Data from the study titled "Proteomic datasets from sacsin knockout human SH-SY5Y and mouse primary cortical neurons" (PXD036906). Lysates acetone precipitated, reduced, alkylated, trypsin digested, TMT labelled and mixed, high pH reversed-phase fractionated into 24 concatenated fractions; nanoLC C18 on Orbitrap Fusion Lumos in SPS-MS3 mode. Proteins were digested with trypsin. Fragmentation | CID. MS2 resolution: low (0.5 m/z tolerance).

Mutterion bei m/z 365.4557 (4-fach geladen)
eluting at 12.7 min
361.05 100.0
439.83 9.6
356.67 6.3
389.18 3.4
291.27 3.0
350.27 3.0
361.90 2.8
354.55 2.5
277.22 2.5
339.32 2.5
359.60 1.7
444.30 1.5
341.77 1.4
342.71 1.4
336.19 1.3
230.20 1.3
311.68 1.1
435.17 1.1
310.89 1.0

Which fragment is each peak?
291.27 b3^2
389.18 y6^2
439.83 y7^2

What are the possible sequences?
1. [+229.1629]-LTHTGERPYR - 99%

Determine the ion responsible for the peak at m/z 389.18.
The peak at m/z 389.18 comes from y6^2, that is, the last 6 residues (GERPYR), charge 2+.

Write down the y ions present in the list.
y6 and y7.

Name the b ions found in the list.
b3.

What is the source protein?
Zinc finger protein 574 (Znf574, Q8BY46), residues 546 to 555.